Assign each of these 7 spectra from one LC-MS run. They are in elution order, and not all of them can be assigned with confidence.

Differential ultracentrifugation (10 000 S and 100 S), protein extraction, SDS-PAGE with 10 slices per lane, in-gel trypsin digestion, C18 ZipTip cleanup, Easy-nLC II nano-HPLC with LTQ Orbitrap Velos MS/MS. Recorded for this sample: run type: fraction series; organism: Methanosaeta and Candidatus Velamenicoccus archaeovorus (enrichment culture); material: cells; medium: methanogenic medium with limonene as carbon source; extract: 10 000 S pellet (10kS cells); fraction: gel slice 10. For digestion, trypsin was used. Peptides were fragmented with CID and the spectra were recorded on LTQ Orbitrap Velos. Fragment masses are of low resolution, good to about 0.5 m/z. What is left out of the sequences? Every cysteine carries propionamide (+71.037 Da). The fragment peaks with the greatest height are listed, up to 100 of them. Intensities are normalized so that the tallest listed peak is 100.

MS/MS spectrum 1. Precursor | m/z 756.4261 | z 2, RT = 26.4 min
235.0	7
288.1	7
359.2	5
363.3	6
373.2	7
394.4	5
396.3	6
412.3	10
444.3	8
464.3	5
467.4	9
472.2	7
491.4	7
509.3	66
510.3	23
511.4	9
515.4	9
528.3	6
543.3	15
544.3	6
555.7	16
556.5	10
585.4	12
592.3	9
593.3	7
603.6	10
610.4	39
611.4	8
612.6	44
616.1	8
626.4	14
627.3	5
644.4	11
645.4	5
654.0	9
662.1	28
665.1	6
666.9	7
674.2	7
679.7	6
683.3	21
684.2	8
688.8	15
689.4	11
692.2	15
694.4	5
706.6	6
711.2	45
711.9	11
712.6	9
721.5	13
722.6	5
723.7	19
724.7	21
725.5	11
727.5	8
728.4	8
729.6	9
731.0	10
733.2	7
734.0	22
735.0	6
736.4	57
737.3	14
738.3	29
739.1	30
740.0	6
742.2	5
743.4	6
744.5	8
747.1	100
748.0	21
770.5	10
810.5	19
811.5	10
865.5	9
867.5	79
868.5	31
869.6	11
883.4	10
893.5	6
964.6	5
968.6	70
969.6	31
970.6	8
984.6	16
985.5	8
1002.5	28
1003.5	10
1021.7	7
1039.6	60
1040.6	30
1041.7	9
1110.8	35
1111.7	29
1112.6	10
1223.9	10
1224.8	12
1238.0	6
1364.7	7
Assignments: [(412.3, "y3 +HKK"), (509.3, "y4 +P"), (610.4, "y5 +T"), (810.5, "y7 +SI"), (867.5, "y8 +G"), (968.6, "y9 +T"), (1039.6, "y10 +A"), (1110.8, "y11 +A"), (612.6, "y12++ +L"), (662.1, "y13++ +V"), (727.5, "y14++ +M"), (288.1, "b3 +GMV"), (472.2, "b5 +LA"), (543.3, "b6 +A"), (644.4, "b7 +T"), (1002.5, "b11"), (1364.7, "b14 +PHK"), (1021.7, "y10-H2O"), (626.4, "b7-H2O"), (883.4, "b10-H2O"), (984.6, "b11-H2O"), (373.2, "a4"), (444.3, "a5"), (515.4, "a6"), (747.1, "parent-H2O++"), (510.3, "y4 iso1"), (544.3, "b6 iso1"), (611.4, "y5 iso1"), (645.4, "b7 iso1"), (811.5, "y7 iso1"), (868.5, "y8 iso1"), (969.6, "y9 iso1"), (985.5, "b11-H2O iso1"), (1003.5, "b11 iso1"), (1040.6, "y10 iso1"), (1111.7, "y11 iso1")]
Proposed peptides:
1) GMVLAATGSITPHKK at M+1 (0.99)
Matched intensity: 55%
Observed mass: 1510.838 Da (M+1 peak)
Order not shown by the fragments: S9-I10, H13-K14

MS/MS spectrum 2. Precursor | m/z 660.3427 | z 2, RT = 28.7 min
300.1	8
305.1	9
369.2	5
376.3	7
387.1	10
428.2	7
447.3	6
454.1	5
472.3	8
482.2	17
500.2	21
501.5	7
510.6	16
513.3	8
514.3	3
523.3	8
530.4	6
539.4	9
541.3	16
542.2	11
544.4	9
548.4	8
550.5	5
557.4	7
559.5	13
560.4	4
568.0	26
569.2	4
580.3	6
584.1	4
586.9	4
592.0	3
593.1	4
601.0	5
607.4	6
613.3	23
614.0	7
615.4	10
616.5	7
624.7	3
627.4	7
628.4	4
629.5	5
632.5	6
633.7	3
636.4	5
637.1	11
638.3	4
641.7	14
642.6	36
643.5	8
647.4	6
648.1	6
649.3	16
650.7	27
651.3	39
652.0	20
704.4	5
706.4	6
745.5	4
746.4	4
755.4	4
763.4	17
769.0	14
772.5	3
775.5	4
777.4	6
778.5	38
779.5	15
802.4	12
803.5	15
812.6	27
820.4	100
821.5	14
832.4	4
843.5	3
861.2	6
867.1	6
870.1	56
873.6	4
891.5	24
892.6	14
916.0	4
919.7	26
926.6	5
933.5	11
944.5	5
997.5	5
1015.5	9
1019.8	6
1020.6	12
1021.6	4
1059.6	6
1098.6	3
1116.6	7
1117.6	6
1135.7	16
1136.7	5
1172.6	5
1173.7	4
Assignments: [(305.1, "y3 +TGK"), (376.3, "y4 +A"), (447.3, "y5 +A"), (548.4, "y6 +T"), (649.3, "y7 +T"), (763.4, "y8 +N"), (820.4, "y9 +G"), (933.5, "y10 +L"), (1020.6, "y11 +S"), (1135.7, "y12 +D"), (300.1, "b3 +ALD"), (387.1, "b4 +S"), (500.2, "b5 +L"), (557.4, "b6 +G"), (944.5, "b10"), (1015.5, "b11 +A"), (1116.6, "b12 +T"), (530.4, "y6-H2O"), (369.2, "b4-H2O"), (482.2, "b5-H2O"), (539.4, "b6-H2O"), (755.4, "b8-NH3"), (997.5, "b11-H2O"), (1098.6, "b12-H2O"), (472.3, "a5"), (651.3, "parent-H2O++"), (821.5, "y9 iso1"), (1021.6, "y11 iso1"), (1136.7, "y12 iso1")]
Proposed peptides:
1) ALDSLGNTTAATGK (0.99)
Matched intensity: 35%
Observed mass: 1318.671 Da
Order not shown by the fragments: A1-L2, G13-K14

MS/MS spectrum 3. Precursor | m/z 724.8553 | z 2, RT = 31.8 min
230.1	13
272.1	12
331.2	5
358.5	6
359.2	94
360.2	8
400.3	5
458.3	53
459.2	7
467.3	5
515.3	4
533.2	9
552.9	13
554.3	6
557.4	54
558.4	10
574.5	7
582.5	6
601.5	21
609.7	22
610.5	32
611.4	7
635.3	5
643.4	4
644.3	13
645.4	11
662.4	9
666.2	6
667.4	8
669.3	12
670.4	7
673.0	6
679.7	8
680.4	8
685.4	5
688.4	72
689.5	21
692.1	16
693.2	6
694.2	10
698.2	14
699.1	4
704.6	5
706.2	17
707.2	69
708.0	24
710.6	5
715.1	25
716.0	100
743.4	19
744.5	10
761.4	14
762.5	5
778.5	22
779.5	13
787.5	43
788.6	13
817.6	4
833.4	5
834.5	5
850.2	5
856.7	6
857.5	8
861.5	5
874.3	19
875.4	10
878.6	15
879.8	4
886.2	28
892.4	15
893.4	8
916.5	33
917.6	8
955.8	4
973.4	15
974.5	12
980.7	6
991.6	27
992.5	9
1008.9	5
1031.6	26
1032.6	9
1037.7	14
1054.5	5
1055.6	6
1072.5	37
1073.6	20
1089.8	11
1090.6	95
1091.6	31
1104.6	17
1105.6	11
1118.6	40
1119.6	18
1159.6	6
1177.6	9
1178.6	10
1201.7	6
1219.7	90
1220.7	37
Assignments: [(272.1, "y2 +PR"), (359.2, "y3 +S"), (458.3, "y4 +V"), (557.4, "y5 +V"), (688.4, "y6 +M"), (787.5, "y7 +V"), (916.5, "y8 +E"), (1031.6, "y9 +N(deam)"), (1118.6, "y10 +S"), (1219.7, "y11 +T"), (610.5, "y11++"), (230.1, "b2 +TQ"), (331.2, "b3 +T"), (533.2, "b5 +SN(deam)"), (662.4, "b6 +E"), (761.4, "b7 +V"), (892.4, "b8 +M"), (991.6, "b9 +V"), (1090.6, "b10 +V"), (1177.6, "b11 +S"), (400.3, "b4-H2O"), (515.3, "b5-H2O"), (644.3, "b6-H2O"), (743.4, "b7-H2O"), (973.4, "b9-H2O"), (1072.5, "b10-H2O"), (1159.6, "b11-H2O"), (716.0, "parent-H2O++"), (360.2, "y3 iso1"), (459.2, "y4 iso1"), (558.4, "y5 iso1"), (689.5, "y6 iso1"), (744.5, "b7-H2O iso1"), (762.5, "b7 iso1"), (788.6, "y7 iso1"), (893.4, "b8 iso1"), (917.6, "y8 iso1"), (974.5, "b9-H2O iso1"), (992.5, "b9 iso1"), (1032.6, "y9 iso1"), (1091.6, "b10 iso1"), (1119.6, "y10 iso1"), (1220.7, "y11 iso1")]
Proposed peptides:
1) TQTSN(deam)EVMVVSPR (0.99)
Matched intensity: 64%
Observed mass: 1447.696 Da
Order not shown by the fragments: T1-Q2, P12-R13

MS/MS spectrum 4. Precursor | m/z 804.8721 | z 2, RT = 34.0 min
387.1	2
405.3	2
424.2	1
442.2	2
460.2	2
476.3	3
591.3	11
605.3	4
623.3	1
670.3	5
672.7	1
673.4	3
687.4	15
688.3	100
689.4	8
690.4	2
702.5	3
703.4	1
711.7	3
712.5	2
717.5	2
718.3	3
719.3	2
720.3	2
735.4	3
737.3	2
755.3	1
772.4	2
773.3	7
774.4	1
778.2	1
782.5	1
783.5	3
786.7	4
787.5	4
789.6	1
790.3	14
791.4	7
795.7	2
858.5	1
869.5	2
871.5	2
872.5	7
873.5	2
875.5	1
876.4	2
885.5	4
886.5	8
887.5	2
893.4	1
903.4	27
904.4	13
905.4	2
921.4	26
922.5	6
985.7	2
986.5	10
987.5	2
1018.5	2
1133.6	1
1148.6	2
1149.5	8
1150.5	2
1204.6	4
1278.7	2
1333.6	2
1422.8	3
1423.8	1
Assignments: [(405.3, "y3 +EEK"), (476.3, "y4 +A"), (591.3, "y5 +N(deam)"), (688.3, "y6 +P"), (872.5, "y8 +AL"), (986.5, "y9 +N"), (1149.5, "y10 +Y"), (1422.8, "y13 +GSE"), (737.3, "b7"), (921.4, "b9 +AL"), (1018.5, "b10 +P"), (1204.6, "b12 +N(deam)A"), (1333.6, "b13 +E"), (670.3, "y6-H2O"), (783.5, "y7-H2O"), (442.2, "b5-H2O"), (605.3, "b6-H2O"), (720.3, "b7-NH3"), (790.3, "b8-H2O"), (903.4, "b9-H2O"), (689.4, "y6 iso1"), (873.5, "y8 iso1"), (922.5, "b9 iso1"), (987.5, "y9 iso1"), (1150.5, "y10 iso1"), (1423.8, "y13 iso1")]
Proposed peptides:
1) SVGSEYNALPN(deam)AEEK (0.99)
Matched intensity: 67%
Observed mass: 1607.730 Da
Order not shown by the fragments: S1-V2, G3-E5, A8-L9, E14-K15

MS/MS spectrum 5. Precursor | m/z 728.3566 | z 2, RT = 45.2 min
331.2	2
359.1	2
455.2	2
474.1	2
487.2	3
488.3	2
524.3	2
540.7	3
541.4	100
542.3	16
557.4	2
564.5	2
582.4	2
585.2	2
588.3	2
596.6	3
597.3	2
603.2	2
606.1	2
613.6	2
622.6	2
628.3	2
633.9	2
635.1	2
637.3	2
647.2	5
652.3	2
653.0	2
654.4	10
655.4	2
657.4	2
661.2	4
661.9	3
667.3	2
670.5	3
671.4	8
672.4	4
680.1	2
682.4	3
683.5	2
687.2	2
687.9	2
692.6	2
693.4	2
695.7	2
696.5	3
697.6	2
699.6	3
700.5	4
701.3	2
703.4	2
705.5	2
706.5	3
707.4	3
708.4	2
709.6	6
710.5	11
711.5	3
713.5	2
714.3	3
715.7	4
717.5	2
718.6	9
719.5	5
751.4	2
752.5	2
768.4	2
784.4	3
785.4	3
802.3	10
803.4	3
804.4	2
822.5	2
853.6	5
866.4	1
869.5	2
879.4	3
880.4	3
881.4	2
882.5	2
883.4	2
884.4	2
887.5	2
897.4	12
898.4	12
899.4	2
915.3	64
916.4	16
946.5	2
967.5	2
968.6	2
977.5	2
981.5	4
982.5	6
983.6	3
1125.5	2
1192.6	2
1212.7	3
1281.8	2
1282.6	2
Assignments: [(541.4, "y5"), (654.4, "y6 +I"), (853.6, "y8 +QA"), (982.5, "y9 +E"), (1212.7, "y11 +DD"), (603.2, "b5"), (802.3, "b7 +QA"), (915.3, "b8 +I"), (714.3, "b6-NH3"), (897.4, "b8-H2O"), (898.4, "b8-NH3"), (542.3, "y5 iso1"), (655.4, "y6 iso1"), (803.4, "b7 iso1"), (899.4, "b8-NH3 iso1"), (916.4, "b8 iso1"), (983.6, "y9 iso1")]
Proposed peptides:
1) N(deam)QDDEQAIPLGVR (0.65)
2) NQ(deam)DDEQAIPLGVR (0.35)
The doubt is over which residue is modified.
Observed mass: 1454.699 Da

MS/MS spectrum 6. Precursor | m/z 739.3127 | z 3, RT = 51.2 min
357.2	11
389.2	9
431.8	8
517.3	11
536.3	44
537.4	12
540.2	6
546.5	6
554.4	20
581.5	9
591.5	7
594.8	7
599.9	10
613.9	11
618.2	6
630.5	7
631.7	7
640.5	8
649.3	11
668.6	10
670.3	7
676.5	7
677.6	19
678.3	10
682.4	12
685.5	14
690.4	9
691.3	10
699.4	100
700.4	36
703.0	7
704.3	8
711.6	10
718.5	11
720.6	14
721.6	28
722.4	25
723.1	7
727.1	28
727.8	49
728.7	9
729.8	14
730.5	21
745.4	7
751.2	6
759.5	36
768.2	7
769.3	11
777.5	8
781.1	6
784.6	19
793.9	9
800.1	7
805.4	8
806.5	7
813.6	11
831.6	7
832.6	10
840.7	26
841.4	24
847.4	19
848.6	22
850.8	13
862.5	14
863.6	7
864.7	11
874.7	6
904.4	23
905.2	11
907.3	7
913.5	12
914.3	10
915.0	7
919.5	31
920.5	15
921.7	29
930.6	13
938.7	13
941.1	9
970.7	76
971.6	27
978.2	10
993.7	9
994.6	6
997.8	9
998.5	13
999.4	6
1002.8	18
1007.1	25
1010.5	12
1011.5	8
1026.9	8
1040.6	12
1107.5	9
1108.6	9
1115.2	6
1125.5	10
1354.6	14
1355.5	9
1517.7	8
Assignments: [(389.2, "y4"), (536.3, "y5 +F"), (699.4, "y6 +Y"), (862.5, "y7 +Y"), (431.8, "y7++"), (919.5, "y8 +G"), (546.5, "y10++ +GN(deam)"), (685.5, "y12++ +YD"), (800.1, "y14++ +ND"), (930.6, "y16++ +NM(ox)"), (357.2, "b4"), (618.2, "b6 +NM(ox)"), (847.4, "b8 +ND"), (1010.5, "b9 +Y"), (1125.5, "b10 +D"), (649.3, "b12++ +GN(deam)"), (1354.6, "b13 +G"), (1517.7, "b14 +Y"), (759.5, "b14++"), (1007.1, "b18++"), (682.4, "y6-NH3"), (594.8, "y11-H2O++"), (676.5, "y12-H2O++"), (1107.5, "b10-H2O"), (554.4, "b10-H2O++"), (640.5, "b12-H2O++"), (537.4, "y5 iso1"), (700.4, "y6 iso1"), (863.6, "y7 iso1"), (920.5, "y8 iso1"), (1011.5, "b9 iso1"), (1355.5, "b13 iso1")]
Proposed peptides:
1) SGVLNM(ox)NDYDGN(deam)GYYFNAGK (0.90)
Matched intensity: 37%
Observed mass: 2214.916 Da
Order not shown by the fragments: S1-L4, N5-M6, N7-D8, G11-N12, N17-A18, G19-K20

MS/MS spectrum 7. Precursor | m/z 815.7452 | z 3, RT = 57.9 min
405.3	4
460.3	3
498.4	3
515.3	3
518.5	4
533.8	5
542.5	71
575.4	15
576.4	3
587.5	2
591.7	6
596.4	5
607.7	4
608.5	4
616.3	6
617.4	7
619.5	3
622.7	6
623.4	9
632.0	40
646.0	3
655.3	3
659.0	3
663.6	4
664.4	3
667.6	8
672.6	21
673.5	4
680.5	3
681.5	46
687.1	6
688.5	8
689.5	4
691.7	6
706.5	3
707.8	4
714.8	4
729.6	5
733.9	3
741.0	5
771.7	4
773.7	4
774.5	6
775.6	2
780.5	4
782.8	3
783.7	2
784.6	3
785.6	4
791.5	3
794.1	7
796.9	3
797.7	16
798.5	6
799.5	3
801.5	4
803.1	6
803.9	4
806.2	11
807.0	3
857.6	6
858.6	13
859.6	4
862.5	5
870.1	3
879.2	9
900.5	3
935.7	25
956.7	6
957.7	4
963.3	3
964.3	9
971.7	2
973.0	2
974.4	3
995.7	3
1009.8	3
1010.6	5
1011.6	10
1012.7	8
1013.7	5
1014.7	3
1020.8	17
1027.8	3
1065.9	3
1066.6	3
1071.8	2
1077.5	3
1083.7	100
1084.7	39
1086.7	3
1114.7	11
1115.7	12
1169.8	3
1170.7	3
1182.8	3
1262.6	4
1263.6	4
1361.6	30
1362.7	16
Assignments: [(405.3, "y3 +TER"), (575.4, "y5 +GI"), (688.5, "y6 +I"), (801.5, "y7 +L"), (858.6, "y8 +G"), (1083.7, "y10 +PQ"), (542.5, "y10++"), (1182.8, "y11 +V"), (1262.6, "b11"), (632.0, "b11++"), (1361.6, "b12 +V"), (681.5, "b12++"), (879.2, "b16++"), (935.7, "b17++ +I"), (964.3, "b18++ +G"), (1020.8, "b19++ +I"), (672.6, "b12-H2O++"), (576.4, "y5 iso1"), (689.5, "y6 iso1"), (859.6, "y8 iso1"), (1084.7, "y10 iso1"), (1263.6, "b11 iso1"), (1362.7, "b12 iso1")]
Proposed peptides:
1) FYLHNDGSQEAVPQGLIGITER at M+1 (0.98)
Matched intensity: 58%
Observed mass: 2444.214 Da (M+1 peak)
Order not shown by the fragments: F1-A11, P13-Q14, T20-R22